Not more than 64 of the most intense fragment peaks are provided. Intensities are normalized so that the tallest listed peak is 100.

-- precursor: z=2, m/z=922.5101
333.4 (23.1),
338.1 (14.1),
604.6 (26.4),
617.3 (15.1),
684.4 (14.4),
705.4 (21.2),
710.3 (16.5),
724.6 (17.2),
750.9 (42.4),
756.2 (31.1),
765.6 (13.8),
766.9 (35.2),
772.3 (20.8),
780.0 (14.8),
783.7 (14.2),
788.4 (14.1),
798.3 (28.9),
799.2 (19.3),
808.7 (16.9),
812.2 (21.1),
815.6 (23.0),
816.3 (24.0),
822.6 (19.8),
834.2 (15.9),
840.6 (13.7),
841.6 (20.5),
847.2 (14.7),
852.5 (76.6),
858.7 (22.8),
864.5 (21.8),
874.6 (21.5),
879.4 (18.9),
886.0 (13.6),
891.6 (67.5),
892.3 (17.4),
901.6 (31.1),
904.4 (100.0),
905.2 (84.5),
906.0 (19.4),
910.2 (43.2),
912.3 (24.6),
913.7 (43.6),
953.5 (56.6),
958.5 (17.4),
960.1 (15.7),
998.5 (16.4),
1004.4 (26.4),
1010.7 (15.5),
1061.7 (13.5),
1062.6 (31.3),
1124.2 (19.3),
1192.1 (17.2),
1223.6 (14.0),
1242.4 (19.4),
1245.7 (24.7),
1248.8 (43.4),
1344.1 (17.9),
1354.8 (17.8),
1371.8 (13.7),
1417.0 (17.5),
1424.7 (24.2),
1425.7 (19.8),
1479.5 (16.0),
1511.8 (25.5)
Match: LVVAEIASGLGETLASGTR, confident
PTMs: none
Elemental formula: C79H138N22O28
Monoisotopic mass: 1843.0051 Da
Cleavages seen: 8 of 18
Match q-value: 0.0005
Protein match: CBM20 domain-containing protein (KP509_04G019300, A0A8T2UUW0)
Neutral mass: 1843.006 Da
Order not shown by the fragments: L1-V3, A4-S8, T13-A15, G17-R19
Labelled peaks:
333.4 (23.1) [none],
338.1 (14.1) [none],
604.6 (26.4) [none],
617.3 (15.1) [none],
684.4 (14.4) [none],
705.4 (21.2) [y7],
710.3 (16.5) [none],
724.6 (17.2) [none],
750.9 (42.4) [none],
756.2 (31.1) [none],
765.6 (13.8) [b8-18],
766.9 (35.2) [y16^2],
772.3 (20.8) [none],
780.0 (14.8) [none],
783.7 (14.2) [none],
788.4 (14.1) [none],
798.3 (28.9) [none],
799.2 (19.3) [none],
808.7 (16.9) [none],
812.2 (21.1) [none],
815.6 (23.0) [none],
816.3 (24.0) [none],
822.6 (19.8) [none],
834.2 (15.9) [y8],
840.6 (13.7) [b9],
841.6 (20.5) [none],
847.2 (14.7) [none],
852.5 (76.6) [none],
858.7 (22.8) [none],
864.5 (21.8) [none],
874.6 (21.5) [none],
879.4 (18.9) [none],
886.0 (13.6) [none],
891.6 (67.5) [y9],
892.3 (17.4) [none],
901.6 (31.1) [none],
904.4 (100.0) [none],
905.2 (84.5) [none],
906.0 (19.4) [none],
910.2 (43.2) [none],
912.3 (24.6) [none],
913.7 (43.6) [precursor-18^2],
953.5 (56.6) [b10],
958.5 (17.4) [none],
960.1 (15.7) [none],
998.5 (16.4) [none],
1004.4 (26.4) [y10],
1010.7 (15.5) [b11],
1061.7 (13.5) [y11],
1062.6 (31.3) [none],
1124.2 (19.3) [none],
1192.1 (17.2) [none],
1223.6 (14.0) [none],
1242.4 (19.4) [none],
1245.7 (24.7) [none],
1248.8 (43.4) [none],
1344.1 (17.9) [none],
1354.8 (17.8) [none],
1371.8 (13.7) [none],
1417.0 (17.5) [none],
1424.7 (24.2) [b15],
1425.7 (19.8) [b15 iso1],
1479.5 (16.0) [none],
1511.8 (25.5) [b16]

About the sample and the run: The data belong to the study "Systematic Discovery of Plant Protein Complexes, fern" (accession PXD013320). Sample source (organism): Ceratopteris richardii. Recorded for this sample: run type: fraction series; material: frond extract; extract: native extract, size exclusion chromatography. Proteins were proteolysed with trypsin. Measured on Orbitrap Fusion. Fragments were measured at unit resolution, so match them within 0.5 m/z.